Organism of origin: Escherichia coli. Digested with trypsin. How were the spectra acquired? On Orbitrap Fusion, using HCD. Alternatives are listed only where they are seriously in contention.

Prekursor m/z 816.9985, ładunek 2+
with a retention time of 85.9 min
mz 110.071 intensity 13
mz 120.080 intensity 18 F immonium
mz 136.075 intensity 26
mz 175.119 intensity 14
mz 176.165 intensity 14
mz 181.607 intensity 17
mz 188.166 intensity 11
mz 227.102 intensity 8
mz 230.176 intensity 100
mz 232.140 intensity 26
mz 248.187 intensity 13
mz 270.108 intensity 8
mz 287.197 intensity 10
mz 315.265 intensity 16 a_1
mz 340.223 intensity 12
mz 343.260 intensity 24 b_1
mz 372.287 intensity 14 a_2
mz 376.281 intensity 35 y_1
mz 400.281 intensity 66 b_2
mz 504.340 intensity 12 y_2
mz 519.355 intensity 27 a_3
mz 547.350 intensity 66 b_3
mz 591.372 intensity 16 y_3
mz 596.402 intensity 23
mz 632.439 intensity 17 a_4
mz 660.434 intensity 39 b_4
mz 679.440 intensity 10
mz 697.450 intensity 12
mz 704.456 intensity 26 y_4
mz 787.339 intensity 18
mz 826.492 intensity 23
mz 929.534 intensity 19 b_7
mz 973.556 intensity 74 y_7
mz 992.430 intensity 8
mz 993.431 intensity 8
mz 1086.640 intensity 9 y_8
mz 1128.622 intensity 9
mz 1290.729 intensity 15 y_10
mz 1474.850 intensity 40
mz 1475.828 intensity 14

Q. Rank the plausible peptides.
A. [TMT6plex]-LGFLPGDLSQK[TMT6plex]
Probability correct: 99%
Other contenders: none close

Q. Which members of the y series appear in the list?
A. y1, y2, y3, y4, y7, y8 and y10.